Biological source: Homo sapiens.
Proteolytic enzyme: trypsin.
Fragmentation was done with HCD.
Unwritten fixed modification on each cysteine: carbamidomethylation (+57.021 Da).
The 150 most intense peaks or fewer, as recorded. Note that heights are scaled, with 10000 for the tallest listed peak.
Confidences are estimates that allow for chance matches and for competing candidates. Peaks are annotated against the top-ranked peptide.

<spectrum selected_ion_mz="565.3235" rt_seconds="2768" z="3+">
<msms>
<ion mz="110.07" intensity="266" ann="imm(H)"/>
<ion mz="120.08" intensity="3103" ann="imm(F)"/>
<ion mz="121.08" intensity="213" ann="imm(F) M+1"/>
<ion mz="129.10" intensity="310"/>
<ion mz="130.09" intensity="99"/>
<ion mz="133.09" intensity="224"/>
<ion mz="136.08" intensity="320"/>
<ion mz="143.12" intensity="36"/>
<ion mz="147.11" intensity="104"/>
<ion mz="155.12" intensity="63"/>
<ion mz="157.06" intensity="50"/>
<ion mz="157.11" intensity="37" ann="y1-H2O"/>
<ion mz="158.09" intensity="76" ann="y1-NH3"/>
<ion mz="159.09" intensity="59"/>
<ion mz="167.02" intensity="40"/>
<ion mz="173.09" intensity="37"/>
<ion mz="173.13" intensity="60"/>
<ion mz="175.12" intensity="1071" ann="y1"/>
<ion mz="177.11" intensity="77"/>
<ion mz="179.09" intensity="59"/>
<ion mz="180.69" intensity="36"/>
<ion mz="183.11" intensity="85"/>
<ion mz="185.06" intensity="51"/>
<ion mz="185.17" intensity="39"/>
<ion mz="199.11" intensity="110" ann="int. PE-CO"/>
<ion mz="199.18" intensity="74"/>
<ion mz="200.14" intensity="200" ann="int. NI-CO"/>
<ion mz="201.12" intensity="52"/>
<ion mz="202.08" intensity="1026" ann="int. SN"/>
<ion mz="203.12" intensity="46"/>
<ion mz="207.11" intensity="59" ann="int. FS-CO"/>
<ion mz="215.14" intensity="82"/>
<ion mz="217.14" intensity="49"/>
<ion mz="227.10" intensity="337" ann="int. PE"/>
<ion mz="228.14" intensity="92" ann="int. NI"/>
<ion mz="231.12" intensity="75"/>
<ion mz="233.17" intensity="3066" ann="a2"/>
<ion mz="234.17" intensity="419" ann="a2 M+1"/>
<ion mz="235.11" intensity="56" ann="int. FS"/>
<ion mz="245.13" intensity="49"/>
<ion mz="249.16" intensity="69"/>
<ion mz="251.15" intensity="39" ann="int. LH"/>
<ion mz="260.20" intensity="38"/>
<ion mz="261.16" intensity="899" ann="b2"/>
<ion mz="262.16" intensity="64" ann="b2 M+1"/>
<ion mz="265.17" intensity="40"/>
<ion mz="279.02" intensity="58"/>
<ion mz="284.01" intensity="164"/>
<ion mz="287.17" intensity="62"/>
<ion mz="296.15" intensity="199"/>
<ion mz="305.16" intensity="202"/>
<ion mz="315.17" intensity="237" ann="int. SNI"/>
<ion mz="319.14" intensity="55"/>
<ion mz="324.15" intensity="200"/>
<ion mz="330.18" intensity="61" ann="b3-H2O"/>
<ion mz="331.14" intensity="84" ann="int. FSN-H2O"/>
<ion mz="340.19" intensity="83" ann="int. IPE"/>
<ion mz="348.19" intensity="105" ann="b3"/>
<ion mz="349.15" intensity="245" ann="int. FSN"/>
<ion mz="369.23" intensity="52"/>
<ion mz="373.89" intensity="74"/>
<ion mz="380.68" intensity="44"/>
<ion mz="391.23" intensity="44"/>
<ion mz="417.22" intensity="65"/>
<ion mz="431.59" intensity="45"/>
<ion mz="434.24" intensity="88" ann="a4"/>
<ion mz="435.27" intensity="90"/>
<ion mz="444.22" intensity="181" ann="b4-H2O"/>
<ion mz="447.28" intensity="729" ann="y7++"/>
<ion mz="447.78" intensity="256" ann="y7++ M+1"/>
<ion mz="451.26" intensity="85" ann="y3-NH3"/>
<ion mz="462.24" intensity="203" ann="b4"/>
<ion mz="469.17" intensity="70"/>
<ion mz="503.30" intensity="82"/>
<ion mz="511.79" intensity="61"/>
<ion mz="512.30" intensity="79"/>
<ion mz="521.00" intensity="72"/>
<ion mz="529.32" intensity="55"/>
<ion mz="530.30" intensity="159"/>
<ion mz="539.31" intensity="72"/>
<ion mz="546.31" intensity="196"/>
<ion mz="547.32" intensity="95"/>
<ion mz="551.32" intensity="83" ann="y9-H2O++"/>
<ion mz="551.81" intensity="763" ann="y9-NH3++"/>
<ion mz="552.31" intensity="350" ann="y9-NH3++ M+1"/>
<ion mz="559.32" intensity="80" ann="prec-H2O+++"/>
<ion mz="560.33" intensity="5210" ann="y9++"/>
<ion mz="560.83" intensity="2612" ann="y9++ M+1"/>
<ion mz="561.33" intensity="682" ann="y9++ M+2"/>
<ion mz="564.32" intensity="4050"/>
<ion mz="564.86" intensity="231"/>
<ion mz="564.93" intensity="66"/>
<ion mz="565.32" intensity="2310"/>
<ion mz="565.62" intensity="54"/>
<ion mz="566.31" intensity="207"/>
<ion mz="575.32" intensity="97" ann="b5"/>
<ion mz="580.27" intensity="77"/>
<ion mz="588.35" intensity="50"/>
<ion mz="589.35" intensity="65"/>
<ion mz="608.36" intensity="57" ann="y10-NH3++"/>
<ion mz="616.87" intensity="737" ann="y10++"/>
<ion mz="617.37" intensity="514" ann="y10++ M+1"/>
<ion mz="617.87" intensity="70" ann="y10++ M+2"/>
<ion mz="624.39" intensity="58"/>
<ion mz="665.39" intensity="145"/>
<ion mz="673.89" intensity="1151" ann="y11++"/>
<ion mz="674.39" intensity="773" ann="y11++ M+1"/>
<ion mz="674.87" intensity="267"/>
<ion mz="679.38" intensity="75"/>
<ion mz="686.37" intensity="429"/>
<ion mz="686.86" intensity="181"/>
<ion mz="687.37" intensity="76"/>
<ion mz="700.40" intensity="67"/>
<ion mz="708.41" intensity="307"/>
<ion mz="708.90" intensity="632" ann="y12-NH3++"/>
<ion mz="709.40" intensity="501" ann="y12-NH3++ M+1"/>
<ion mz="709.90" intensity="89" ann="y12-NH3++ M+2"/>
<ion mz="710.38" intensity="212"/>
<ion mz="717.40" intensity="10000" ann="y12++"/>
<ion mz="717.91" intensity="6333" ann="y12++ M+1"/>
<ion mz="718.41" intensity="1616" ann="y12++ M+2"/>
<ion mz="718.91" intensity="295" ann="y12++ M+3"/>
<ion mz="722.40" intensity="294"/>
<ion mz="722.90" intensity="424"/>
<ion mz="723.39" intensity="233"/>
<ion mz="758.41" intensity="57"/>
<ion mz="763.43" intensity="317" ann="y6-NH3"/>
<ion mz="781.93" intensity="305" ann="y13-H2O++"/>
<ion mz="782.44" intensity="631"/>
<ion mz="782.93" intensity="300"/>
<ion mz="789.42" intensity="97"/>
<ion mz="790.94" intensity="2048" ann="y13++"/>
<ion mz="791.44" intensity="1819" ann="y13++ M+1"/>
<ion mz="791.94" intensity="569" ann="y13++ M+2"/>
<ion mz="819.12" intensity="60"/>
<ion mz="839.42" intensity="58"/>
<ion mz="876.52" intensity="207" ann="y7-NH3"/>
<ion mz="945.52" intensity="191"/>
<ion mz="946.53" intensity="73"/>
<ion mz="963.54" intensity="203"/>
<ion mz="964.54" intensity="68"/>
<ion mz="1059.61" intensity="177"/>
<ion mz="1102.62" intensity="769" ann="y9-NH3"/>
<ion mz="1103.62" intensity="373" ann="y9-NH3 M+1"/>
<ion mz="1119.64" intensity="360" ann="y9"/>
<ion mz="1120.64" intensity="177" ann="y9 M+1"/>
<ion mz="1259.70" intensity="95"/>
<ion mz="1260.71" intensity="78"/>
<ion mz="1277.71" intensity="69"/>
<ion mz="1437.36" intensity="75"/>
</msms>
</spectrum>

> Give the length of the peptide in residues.
Residue count: 14.

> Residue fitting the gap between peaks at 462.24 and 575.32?
The spacing of 113.08 matches leucine or isoleucine (L/I), whose residue mass is 113.08.

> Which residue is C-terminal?
R (arginine).

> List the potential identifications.
LFSNIPEIAQLHRR
Match probability: 99%
Close rivals: none in contention